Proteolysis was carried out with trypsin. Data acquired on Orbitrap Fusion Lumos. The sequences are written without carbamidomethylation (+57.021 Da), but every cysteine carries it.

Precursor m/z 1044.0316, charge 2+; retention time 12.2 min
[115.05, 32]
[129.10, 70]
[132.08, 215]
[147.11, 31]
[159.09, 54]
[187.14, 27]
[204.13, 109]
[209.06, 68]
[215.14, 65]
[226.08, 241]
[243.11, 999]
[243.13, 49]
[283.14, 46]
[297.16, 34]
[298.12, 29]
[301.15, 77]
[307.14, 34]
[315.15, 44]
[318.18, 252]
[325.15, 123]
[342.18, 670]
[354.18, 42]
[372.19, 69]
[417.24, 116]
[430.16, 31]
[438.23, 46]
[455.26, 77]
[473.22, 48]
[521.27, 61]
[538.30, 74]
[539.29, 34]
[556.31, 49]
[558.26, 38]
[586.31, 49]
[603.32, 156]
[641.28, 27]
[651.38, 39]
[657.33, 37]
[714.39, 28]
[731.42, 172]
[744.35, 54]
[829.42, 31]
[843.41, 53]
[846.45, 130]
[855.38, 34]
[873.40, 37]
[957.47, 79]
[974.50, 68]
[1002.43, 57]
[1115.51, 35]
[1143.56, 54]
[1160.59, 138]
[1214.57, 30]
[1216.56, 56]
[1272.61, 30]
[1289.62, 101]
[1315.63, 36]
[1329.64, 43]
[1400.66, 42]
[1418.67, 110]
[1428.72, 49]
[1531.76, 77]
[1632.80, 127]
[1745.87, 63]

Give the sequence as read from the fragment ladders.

Precursor: m/z 1044.0316; charge: 2+; neutral mass: 2086.049 Da.

y ladder, starting at 19.018 for water plus a proton, read from the C-terminus:
y1 147.11: +128.09 = K
y2 204.13: +57.02 = G
y3 318.18: +114.05 = N
y4 417.24: +99.06 = V
y5 603.32: +186.08 = W
y6 731.42: +128.10 = K
y7 846.45: +115.03 = D
y8 974.50: +128.05 = Q
y9 1160.59: +186.09 = W
y10 1289.62: +129.03 = E
y11 1418.67: +129.05 = E
y12 1531.76: +113.09 = L/I
y13 1632.80: +101.04 = T
y14 1745.87: +113.07 = L/I
End of the y ladder to MH+: 341.19 = a gap, not read here

Here is the b series, read from the N-terminus and starting from a proton (1.007):
b2 243.11: +242.10 = tentatively N + Q, order unknown
b3 342.18: +99.07 = V
b4 455.26: +113.08 = L/I
b5 556.31: +101.05 = T

These steps get as far as [242.10]VLTLEEWQDKWVNGK, leaving the gaps open. L stands for leucine or isoleucine, which have the same mass.

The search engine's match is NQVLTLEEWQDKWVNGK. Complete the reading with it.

NQ accounts for the 242.10 gap (calc. 242.102).
The peptide's calculated mass is 2086.048 Da.

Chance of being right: 0.99
Matched peaks:
129.10,y1-H2O
147.11,y1
159.09,immonium W
187.14,int. LT-CO
204.13,y2
215.14,int. LT
226.08,b2-NH3
243.11,b2
243.13,int. LE
301.15,y3-NH3
315.15,int. WQ
318.18,y3
325.15,b3-NH3
342.18,b3
372.19,int. QDK
417.24,y4
438.23,b4-NH3
455.26,b4
473.22,int. TLEE
538.30,b5-H2O
539.29,b5-NH3
556.31,b5
603.32,y5
651.38,b6-H2O
714.39,y6-NH3
731.42,y6
829.42,y7-NH3
846.45,y7
974.50,y8
1143.56,y9-NH3
1160.59,y9
1272.61,y10-NH3
1289.62,y10
1400.66,y11-H2O
1418.67,y11
1531.76,y12
1632.80,y13
1745.87,y14